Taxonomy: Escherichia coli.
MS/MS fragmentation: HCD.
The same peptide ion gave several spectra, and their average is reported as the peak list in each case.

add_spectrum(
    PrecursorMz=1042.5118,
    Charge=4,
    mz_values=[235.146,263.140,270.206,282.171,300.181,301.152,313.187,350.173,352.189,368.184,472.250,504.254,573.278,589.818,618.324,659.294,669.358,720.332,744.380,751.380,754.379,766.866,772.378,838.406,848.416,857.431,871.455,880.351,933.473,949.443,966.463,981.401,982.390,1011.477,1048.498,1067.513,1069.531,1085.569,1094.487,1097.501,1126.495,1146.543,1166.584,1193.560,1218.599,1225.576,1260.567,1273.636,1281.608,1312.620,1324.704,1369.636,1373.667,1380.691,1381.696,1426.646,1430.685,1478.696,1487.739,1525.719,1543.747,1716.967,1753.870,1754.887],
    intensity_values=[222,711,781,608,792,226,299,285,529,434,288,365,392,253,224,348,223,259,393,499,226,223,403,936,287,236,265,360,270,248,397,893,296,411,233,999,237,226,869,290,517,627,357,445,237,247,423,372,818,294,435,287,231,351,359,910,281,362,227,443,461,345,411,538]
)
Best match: ILN(deam)TWEVSSDEVLASQEVHDISVAIGIDPDSDDLSQLR
Confidence: probable, 90%
Alternative assignments: none found
Formula: C179H284N46O68
Theoretical neutral mass: 4166.0179 Da
Share of listed intensity explained: 20%
Backbone bonds with an ion: 10 of 37
Source protein: DNA topoisomerase 4 subunit B (parE, P20083)
Residues: 444-481
Organism: Escherichia coli
Order taken from the database: I1-V7, S8-D10, E11-L13, A14-A24, S31-R38
Labelled peaks:
* 300.18 = y5-17^2
* 573.28 = y10^2
* 772.38 = y14^2
* 848.42 = y16-18^2
* 857.43 = b7
* 933.47 = y8
* 1048.50 = y9
* 1146.54 = b10
* 1218.60 = b22-18^2
* 1260.57 = y11
* 1312.62 = b24^2
* 1373.67 = y12
* 1430.69 = y13
* 1487.74 = b13
* 1543.75 = y14